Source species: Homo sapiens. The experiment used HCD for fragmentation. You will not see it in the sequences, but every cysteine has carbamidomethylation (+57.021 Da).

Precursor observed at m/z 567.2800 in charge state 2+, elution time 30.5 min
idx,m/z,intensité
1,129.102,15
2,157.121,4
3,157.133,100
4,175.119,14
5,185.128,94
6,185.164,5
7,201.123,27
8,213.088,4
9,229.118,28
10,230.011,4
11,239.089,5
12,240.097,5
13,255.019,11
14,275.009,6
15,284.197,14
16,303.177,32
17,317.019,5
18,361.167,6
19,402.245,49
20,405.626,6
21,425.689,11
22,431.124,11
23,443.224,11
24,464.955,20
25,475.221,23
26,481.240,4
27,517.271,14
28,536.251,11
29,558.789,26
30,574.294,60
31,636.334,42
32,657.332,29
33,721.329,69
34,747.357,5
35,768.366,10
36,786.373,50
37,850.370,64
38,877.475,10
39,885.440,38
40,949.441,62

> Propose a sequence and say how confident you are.
AIVEM(ox)GDVGAR, fairly high, 90%

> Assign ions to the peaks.
175.119 (y1); 303.177 (y3); 402.245 (y4); 517.271 (y5); 574.294 (y6); 721.329 (y7); 361.167 (y7²⁺); 850.370 (y8); 425.689 (y8²⁺); 949.441 (y9); 475.221 (y9²⁺); 185.128 (b2); 284.197 (b3); 657.332 (y7-CH4SO); 786.373 (y8-CH4SO); 885.440 (y9-CH4SO); 443.224 (y9-CH4SO²⁺); 157.133 (a2); 201.123 (int VE-CO); 229.118 (int VE)

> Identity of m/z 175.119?
The annotation at m/z 175.119 is y1, which stands for the last residue (R), charge 1+.